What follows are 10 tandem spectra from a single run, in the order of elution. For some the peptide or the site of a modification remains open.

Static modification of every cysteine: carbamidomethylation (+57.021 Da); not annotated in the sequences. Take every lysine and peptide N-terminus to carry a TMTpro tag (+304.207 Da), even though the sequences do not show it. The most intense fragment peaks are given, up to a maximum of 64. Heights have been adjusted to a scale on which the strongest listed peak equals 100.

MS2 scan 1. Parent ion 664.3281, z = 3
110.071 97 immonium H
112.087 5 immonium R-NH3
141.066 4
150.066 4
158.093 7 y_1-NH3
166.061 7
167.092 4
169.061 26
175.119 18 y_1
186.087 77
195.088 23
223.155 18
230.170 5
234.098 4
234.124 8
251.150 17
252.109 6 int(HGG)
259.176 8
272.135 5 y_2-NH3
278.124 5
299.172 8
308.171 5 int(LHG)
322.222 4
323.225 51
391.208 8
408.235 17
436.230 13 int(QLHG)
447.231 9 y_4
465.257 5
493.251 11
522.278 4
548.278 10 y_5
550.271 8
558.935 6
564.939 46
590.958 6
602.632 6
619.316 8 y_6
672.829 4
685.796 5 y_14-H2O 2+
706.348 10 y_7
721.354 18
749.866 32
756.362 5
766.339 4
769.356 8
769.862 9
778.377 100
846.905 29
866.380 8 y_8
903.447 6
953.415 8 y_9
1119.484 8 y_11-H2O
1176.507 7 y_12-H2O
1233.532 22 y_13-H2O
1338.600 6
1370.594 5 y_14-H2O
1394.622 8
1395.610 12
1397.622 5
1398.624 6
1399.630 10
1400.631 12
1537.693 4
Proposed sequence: GQLHGGPSSCSATGTNR
Conf.: high
Monoisotopic mass: 1989.9611 Da
Observed mass: 1989.962 Da

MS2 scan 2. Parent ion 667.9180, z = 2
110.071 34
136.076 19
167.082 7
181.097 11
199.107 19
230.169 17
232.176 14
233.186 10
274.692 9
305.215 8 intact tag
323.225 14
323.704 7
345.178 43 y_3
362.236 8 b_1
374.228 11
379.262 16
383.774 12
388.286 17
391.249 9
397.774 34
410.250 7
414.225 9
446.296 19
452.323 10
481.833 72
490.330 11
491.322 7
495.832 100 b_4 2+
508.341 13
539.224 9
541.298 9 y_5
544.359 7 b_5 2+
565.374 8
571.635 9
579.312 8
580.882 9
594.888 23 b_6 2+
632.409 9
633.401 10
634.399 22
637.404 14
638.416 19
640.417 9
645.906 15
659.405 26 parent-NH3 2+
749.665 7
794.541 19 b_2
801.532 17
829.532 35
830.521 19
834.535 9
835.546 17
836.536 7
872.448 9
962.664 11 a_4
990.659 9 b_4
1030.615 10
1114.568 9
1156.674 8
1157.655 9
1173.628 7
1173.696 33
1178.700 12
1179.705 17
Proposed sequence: GKPVPTQ
Conf.: high
Monoisotopic mass: 1333.8215 Da
Observed mass: 1333.821 Da

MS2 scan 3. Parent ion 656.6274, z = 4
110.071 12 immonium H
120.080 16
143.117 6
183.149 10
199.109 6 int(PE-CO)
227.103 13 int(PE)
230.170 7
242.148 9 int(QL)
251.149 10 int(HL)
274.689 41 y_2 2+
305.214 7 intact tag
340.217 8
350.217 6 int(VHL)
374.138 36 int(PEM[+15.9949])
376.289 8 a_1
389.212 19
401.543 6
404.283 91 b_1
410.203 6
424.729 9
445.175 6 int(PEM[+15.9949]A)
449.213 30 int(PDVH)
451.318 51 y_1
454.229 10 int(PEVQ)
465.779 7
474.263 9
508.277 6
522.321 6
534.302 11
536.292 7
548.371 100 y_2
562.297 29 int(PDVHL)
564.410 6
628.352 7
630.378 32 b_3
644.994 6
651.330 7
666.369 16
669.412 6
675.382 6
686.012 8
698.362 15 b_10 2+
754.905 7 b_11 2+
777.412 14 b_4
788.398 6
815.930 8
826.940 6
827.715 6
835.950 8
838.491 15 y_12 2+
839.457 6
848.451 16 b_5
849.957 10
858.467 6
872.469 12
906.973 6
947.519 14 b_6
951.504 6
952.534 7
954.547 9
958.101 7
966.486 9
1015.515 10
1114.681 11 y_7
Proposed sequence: VPEM[+15.9949]AVPDVHLPEVQLPK via the M+1 peak
Conf.: very high
Monoisotopic mass: 2621.4748 Da
Observed mass: 2622.480 Da (M+1 peak)

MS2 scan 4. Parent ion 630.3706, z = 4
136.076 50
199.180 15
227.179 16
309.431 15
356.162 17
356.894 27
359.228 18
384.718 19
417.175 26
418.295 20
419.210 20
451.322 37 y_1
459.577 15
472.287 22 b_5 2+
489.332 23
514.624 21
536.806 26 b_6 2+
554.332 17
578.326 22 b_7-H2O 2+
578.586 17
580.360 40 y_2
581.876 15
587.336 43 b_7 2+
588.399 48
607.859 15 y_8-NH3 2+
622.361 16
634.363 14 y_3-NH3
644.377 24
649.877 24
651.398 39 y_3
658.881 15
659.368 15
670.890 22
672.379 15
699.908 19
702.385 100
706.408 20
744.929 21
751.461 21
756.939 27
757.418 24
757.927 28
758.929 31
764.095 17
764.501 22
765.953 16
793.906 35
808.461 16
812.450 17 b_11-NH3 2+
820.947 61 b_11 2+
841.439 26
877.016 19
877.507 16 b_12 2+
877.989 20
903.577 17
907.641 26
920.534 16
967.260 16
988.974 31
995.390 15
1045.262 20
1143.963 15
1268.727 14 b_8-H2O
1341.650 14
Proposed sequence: FLLHQETLPEQLLAEK via the M+1 peak
Conf.: very high
Monoisotopic mass: 2516.4500 Da
Observed mass: 2517.453 Da (M+1 peak)

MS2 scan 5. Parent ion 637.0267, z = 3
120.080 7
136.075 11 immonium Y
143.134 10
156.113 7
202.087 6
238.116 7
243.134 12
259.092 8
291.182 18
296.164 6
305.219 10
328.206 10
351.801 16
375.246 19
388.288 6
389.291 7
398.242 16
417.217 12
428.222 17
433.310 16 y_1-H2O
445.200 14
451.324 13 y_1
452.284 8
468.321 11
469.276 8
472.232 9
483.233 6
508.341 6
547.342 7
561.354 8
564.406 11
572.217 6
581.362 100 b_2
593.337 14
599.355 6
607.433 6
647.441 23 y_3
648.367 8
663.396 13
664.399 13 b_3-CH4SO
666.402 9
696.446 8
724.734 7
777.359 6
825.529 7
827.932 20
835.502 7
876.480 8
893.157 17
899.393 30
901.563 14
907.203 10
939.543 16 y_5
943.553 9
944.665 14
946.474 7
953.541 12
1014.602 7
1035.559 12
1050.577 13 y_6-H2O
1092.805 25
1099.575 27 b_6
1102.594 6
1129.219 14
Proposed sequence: YLM[+15.9949]IEEYLT[-18.0106]K
Conf.: high
Monoisotopic mass: 1908.0564 Da
Observed mass: 1908.058 Da

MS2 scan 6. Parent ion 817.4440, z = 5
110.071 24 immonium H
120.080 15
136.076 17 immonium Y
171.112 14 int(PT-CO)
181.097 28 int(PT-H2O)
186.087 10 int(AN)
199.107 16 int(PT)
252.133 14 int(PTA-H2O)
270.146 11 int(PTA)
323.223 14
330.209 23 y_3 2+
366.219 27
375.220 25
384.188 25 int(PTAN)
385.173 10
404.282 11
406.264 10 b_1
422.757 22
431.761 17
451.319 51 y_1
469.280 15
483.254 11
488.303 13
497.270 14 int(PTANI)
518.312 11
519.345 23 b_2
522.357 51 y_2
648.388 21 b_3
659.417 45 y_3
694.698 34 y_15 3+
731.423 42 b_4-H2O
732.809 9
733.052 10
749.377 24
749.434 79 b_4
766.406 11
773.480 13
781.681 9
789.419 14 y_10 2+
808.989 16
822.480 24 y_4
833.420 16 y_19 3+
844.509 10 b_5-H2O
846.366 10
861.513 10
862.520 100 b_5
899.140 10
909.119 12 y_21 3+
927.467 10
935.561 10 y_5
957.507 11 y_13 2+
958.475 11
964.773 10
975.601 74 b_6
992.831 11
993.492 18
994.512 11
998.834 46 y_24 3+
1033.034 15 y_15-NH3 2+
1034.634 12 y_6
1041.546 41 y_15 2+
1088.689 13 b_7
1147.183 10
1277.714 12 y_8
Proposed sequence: TLETLLLPTANISDVDPAHAQHYQDVLYHAK via the M+1 peak
Conf.: very high
Monoisotopic mass: 4081.1770 Da
Observed mass: 4082.184 Da (M+1 peak)

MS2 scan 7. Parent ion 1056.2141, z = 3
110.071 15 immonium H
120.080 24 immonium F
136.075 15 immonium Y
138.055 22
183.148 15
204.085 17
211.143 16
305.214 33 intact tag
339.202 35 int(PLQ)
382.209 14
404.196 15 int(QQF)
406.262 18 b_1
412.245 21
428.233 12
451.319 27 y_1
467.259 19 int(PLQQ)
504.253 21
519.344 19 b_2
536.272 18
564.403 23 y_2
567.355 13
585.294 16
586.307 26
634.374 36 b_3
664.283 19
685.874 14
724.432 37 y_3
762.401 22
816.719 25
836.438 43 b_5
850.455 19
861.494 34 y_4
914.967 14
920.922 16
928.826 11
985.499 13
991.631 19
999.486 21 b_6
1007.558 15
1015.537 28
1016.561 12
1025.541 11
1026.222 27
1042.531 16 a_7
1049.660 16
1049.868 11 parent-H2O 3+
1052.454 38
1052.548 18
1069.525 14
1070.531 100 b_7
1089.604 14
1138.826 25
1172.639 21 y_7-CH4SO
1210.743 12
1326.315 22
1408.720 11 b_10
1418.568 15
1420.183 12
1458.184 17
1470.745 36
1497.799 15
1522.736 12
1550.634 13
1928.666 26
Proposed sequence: TLDSDYAPLQQFFVVM[+15.9949]EHCLK via the M+1 peak
Conf.: very high
Monoisotopic mass: 3164.6172 Da
Observed mass: 3165.620 Da (M+1 peak)

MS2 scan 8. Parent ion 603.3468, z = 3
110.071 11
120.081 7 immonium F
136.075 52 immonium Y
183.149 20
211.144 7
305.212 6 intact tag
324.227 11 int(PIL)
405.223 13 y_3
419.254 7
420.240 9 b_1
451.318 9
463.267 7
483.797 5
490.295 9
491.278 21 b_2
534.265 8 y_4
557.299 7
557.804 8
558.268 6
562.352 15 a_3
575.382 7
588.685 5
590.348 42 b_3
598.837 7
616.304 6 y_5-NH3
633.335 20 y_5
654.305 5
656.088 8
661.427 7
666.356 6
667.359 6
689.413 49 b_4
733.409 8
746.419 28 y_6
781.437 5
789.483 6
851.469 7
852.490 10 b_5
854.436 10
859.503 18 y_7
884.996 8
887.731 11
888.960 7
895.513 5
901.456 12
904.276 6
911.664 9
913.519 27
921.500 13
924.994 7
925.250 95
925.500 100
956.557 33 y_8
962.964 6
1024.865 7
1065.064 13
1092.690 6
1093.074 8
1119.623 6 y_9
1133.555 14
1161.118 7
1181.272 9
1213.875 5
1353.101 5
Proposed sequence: DAVVYPILVEFT[-18.0106]R
Conf.: high
Monoisotopic mass: 1807.0205 Da
Observed mass: 1807.019 Da

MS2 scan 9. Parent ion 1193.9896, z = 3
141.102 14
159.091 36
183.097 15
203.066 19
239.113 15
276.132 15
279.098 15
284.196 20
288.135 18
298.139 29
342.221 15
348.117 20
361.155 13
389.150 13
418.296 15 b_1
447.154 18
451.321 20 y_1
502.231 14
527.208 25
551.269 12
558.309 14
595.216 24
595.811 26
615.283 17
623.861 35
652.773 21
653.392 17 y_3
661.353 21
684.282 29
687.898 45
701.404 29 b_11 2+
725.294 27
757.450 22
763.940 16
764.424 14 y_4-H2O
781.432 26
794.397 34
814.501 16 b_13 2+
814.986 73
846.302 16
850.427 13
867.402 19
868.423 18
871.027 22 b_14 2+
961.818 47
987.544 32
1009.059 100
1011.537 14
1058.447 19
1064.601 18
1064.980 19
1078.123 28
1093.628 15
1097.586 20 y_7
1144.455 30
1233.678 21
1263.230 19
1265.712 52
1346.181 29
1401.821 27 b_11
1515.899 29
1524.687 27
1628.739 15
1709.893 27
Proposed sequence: LGRPTLSSEVGIIICDIANPASLDEMAK via the M+1 peak
Conf.: low
Observed mass: 3578.947 Da (M+1 peak)

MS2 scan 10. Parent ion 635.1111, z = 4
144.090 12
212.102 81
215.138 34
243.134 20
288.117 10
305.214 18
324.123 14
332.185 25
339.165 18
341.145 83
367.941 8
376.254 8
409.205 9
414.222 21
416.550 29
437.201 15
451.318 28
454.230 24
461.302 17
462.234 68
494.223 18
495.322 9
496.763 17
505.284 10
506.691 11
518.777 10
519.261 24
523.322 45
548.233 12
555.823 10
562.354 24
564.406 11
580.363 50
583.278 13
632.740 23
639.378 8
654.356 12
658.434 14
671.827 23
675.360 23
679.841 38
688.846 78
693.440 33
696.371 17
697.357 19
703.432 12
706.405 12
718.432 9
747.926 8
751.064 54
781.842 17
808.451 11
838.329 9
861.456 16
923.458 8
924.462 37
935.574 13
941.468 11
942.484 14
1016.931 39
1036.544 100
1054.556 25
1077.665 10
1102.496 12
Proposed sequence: not identified
Observed mass: 2536.415 Da

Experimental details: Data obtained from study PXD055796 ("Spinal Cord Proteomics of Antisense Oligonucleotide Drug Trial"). Source organism: Homo sapiens. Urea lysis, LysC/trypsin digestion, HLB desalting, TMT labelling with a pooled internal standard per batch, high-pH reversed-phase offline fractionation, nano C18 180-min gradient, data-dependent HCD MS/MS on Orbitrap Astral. Protease: trypsin. Spectra were recorded on Orbitrap Astral using HCD fragmentation.